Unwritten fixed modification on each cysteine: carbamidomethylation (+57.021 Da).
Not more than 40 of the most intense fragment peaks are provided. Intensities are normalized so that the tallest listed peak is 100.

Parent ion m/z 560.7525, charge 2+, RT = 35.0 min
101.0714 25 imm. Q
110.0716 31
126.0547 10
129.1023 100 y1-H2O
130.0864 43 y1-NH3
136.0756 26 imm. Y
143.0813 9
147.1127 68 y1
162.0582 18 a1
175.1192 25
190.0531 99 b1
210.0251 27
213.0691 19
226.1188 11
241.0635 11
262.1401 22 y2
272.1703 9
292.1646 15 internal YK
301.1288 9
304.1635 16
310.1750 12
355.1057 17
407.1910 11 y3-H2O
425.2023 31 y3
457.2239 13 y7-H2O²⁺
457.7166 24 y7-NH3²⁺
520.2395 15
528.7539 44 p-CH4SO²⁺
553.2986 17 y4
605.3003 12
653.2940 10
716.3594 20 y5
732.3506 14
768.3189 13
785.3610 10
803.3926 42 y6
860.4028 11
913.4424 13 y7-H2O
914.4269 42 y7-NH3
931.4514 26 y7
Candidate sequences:
* (+42.01)-M(+15.99)QSYKYDK, 99%
Monoisotopic mass: 1119.4907 Da
Precursor error: -0.2 ppm
Cleavages seen: 7 of 7
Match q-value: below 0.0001
Protein: Phospholipid phosphatase 3 (Plpp3, Q99JY8)
Position in protein: 1-8
Precursor neutral mass: 1119.490 Da
Order taken from the database: none

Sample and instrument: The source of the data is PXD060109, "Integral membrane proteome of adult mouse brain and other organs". The sample was sourced from Mus musculus. Recorded for this sample: genotype: wild type; material: skeletal muscle; extract: integral membrane fraction (carbonate-extracted); time: adult. The proteins underwent trypsin digestion.